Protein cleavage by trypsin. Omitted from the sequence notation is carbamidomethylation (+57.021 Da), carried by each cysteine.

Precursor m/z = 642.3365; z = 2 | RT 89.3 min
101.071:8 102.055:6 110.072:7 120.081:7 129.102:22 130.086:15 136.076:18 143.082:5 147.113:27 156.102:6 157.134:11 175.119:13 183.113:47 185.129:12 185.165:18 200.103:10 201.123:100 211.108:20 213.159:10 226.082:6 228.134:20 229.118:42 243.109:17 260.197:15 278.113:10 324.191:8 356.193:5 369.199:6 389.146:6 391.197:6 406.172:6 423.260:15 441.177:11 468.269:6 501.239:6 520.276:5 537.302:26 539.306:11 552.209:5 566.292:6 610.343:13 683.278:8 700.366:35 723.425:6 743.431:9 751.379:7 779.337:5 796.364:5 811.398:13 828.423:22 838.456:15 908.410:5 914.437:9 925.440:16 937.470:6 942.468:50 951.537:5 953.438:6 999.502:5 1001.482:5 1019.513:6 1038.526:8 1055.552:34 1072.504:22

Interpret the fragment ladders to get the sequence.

Precursor m/z 642.3365, charge 2+, neutral mass 1282.658 Da.

Reading the y ions from the C-terminus, with water plus a proton (19.018) as the start:
y1 147.113: +128.095 = K
y2 260.197: +113.084 = L/I
y3 423.260: +163.063 = Y
y4 537.302: +114.042 = N
y5 700.366: +163.064 = Y
y6 828.423: +128.057 = Q
y7 942.468: +114.045 = N
y8 1055.552: +113.084 = L/I
Intact peptide (MH+) less the final y ion: 228.11 = a mass that would fit D + L/I, or E + V

Result: <gap 228.11>LNQYNYLK, incomplete where a mass is shown. Each L may be isoleucine.

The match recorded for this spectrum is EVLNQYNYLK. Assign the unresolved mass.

228.11: EV, 228.111 by calculation
The peptide's calculated mass is 1282.656 Da.

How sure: near certain
Fragment assignments:
201.123,a(2)
942.468,y(7)
229.118,b(2)
700.366,y(5)
1055.552,y(8)
147.113,y(1)
537.302,y(4)
129.102,y(1)-H2O
828.423,y(6)
228.134,int(LN)
211.108,b(2)-H2O
136.076,Imm-Y
185.165,int(VL-CO)
243.109,int(NQ)
925.440,y(7)-NH3
260.197,y(2)
423.260,y(3)
130.086,y(1)-NH3
811.398,y(6)-NH3
441.177,int(YNY)
213.159,int(VL)
278.113,int(YN)
324.191,b(3)-H2O
1038.526,y(8)-NH3
101.071,Imm-Q
566.292,b(5)-H2O
102.055,a(1)
406.172,int(NQY)
391.197,int(NYL)
356.193,int(LNQ)
520.276,y(4)-NH3